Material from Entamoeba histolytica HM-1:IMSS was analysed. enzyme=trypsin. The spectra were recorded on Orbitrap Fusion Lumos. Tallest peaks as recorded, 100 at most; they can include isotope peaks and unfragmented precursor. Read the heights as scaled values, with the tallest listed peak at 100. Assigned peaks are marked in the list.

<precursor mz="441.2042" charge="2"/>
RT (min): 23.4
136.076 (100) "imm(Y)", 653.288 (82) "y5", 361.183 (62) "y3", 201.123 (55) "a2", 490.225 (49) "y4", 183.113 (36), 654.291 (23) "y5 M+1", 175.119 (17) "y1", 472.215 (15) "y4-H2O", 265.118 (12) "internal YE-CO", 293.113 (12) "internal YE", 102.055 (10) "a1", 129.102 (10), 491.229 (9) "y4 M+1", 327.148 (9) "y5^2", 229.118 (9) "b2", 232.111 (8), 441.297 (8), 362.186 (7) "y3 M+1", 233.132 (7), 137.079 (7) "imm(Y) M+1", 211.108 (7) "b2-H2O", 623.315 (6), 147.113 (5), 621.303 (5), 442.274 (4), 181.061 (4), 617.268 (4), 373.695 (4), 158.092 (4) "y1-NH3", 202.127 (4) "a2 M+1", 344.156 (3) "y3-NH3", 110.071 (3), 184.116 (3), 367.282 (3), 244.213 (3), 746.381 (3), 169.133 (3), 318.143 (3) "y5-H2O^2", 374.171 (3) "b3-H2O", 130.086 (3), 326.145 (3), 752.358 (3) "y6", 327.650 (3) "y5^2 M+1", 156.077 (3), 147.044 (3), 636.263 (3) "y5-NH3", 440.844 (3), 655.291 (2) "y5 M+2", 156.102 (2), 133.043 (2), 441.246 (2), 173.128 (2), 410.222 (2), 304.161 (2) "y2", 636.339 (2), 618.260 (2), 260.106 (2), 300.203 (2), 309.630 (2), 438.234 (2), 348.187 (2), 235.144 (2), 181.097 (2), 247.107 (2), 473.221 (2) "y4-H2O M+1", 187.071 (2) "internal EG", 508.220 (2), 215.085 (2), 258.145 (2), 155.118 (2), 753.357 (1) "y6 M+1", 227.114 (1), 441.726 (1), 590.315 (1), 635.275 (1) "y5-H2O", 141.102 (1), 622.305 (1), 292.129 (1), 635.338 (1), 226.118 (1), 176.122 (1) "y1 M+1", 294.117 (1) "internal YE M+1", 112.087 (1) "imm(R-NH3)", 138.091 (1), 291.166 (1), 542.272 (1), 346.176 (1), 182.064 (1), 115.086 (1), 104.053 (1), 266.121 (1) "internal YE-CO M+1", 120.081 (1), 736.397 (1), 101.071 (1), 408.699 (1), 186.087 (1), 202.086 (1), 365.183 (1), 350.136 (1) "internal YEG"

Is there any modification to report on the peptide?
No modification to report.

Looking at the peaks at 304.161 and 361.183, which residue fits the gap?
With a residue mass of 57.021, glycine (G) matches the gap of 57.022.

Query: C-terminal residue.
R = arginine.

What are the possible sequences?
EVYEGER [99%]